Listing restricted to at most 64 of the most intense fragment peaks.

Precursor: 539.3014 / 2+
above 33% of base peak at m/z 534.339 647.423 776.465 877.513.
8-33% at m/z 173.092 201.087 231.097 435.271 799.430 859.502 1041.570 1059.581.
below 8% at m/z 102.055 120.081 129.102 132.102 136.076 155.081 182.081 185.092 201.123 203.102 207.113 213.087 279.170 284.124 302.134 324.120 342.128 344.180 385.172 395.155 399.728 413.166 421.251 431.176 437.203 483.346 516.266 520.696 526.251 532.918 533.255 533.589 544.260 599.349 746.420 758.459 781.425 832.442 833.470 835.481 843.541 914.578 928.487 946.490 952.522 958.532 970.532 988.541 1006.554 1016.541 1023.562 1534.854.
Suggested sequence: AETELVRFL, 99%
Mods: none | Monoisotopic mass: 1076.5866 Da | Error: +1.5 ppm | Intensity explained: 82% | Bonds covered: 8 of 8 | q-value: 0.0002 | Source protein: 28S rRNA (cytosine(4447)-C(5))-methyltransferase (NOP2, P46087) | Residues: 24-32 | Measured neutral mass: 1076.588 Da | Order not fixed by the main ion series: none
Matched peaks:
- y7, 877.513
- y5, 647.423
- y4, 534.339
- y6, 776.465
- b2, 201.087
- a2, 173.092
- y3, 435.271
- int(ET), 231.097
- y7-H2O, 859.502
- b7, 799.430
- y8-H2O, 988.541
- int(ET-CO), 203.102
- b3, 302.134
- b4-H2O, 413.166
- b3-H2O, 284.124
- y2, 279.170
- imm(F), 120.081
- int(ET-H2O), 213.087
- b4, 431.176
- int(TEL), 344.180
- b8-H2O, 928.487
- b5-H2O, 526.251
- b7-H2O, 781.425
- y6-H2O, 758.459
- y1, 132.102
- y8, 1006.554
- b8, 946.490
- imm(E), 102.055
- b5, 544.260
- a5, 516.266

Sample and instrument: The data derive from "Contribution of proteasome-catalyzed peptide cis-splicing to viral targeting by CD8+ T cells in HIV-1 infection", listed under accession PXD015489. Organism of origin: Homo sapiens. Cells lysed, HLA-I complexes immunoprecipitated with W6/32, peptides acid-eluted, RP-HPLC fractionated (odd/even pools without beta2-microglobulin), label-free LC-MS/MS on Orbitrap Fusion Lumos with de novo sequencing. Experimental condition: strain: C8166; material: T cell line cells; treatment: uninfected; extract: HLA class I-bound peptides (W6/32 immunoprecipitation). Keep in mind that nobody digested this sample with a protease before measuring it. Recorded on Orbitrap Fusion Lumos.